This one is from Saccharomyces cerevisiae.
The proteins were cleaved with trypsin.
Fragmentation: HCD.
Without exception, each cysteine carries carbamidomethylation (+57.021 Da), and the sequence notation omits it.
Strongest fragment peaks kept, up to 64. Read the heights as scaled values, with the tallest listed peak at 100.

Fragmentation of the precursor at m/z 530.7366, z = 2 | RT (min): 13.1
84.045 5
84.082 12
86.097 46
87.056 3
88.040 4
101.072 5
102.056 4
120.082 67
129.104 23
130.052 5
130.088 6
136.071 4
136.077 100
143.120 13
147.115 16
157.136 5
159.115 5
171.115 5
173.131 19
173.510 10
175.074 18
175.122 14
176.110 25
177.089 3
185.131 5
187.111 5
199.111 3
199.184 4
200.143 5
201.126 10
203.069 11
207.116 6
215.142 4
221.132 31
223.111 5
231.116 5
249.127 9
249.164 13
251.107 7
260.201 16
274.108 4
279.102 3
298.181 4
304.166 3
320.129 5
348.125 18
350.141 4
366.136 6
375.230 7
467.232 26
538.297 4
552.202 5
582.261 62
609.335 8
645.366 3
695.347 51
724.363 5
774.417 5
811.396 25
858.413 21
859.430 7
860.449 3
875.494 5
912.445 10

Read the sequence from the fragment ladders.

Precursor m/z 530.7366 at 2+ works out to 1059.459 Da neutral mass.

From a start of water plus a proton (19.018), the y ions read from the C-terminal end:
y1 175.122: +156.104 = R
y2 304.166: +129.044 = E
y3 467.232: +163.066 = Y
y4 582.261: +115.029 = D
y5 695.347: +113.086 = L/I
y6 858.413: +163.066 = Y
From the final y ion to the full peptide (MH+): 202.05 = a mass that would fit D + S

b ions read from the N-terminal end; the starting point is a proton (1.007):
b2 203.069: +202.062 = a mass that would fit A + M, or D + S
b3 366.136: +163.067 = Y

Sequence with mass gaps: [gap 202.062]YLDYER. Mass does not tell L from I, so L stands for either.

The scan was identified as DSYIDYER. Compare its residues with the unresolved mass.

202.062 Da is DS, whose residues add up to 202.059.
Its calculated mass is 1059.451 Da, and the precursor gives 1059.459.

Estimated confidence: high
Peak identities:
mz,ion
84.045,immonium E-H2O
86.097,immonium L/I
88.040,a1
102.056,immonium E
136.077,immonium Y
175.074,a2
175.122,y1
203.069,b2
223.111,internal SY-CO
251.107,internal SY
279.102,internal DY
304.166,y2
348.125,b3-H2O
366.136,b3
467.232,y3
582.261,y4
695.347,y5
858.413,y6